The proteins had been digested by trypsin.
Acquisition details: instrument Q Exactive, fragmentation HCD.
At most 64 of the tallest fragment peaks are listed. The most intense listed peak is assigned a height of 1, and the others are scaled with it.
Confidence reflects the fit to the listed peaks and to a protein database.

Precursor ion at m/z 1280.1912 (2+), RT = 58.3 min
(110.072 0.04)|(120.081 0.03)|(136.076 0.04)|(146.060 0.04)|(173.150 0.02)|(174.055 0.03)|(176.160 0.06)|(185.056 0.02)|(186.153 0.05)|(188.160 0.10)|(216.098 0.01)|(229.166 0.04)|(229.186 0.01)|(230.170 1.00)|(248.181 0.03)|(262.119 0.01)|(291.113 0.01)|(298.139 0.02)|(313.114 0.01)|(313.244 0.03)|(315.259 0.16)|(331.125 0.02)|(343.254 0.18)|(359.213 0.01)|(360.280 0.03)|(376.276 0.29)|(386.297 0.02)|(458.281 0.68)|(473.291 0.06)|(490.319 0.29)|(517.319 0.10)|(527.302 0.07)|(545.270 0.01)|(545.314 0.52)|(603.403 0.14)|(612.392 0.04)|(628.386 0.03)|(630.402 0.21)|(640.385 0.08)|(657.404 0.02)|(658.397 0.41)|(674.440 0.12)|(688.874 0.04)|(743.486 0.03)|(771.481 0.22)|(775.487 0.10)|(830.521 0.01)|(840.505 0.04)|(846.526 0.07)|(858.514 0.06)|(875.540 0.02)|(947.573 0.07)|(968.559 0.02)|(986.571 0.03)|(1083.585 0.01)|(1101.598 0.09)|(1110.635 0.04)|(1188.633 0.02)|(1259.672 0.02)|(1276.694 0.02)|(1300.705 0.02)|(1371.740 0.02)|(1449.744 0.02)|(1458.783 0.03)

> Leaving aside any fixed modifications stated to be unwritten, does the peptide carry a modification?
Yes, the peptide is modified: a TMT 6/10/11-plex tag on the N-terminus, oxidation to kynurenine on W11 and a TMT 6/10/11-plex tag on K19.

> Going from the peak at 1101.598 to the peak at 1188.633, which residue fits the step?
A gap of 87.035 fits serine (S), residue mass 87.032.

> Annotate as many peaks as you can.
  136.076 imm. Y
  216.098 int. SQ
  230.170 cleaved tag
  262.119 int. AW(+3.99)
  313.114 int. SQD-18
  315.259 a1
  331.125 int. SQD
  343.254 b1
  376.276 y1
  458.281 b2
  473.291 y2-17
  490.319 y2
  517.319 a3
  527.302 b3-18
  545.314 b3
  603.403 y3
  630.402 a4
  640.385 b4-18
  658.397 b4
  674.440 y4
  743.486 a5
  771.481 b5
  775.487 y5
  830.521 a6
  840.505 b6-18
  846.526 y6
  858.514 b6
  947.573 y7
  968.559 b7-18
  986.571 b7
  1083.585 b8-18
  1101.598 b8
  1110.635 y8
  1188.633 b9
  1259.672 b10
  1300.705 y9
  1371.740 y10
  1449.744 b11
  1458.783 y11

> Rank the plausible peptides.
  (+229.16)-IDSIISQDSAW(+3.99)YTATAINK(+229.16) (prob. 90%)

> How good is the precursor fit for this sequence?
A theoretical m/z of 1280.1890 puts the error at +1.7 ppm.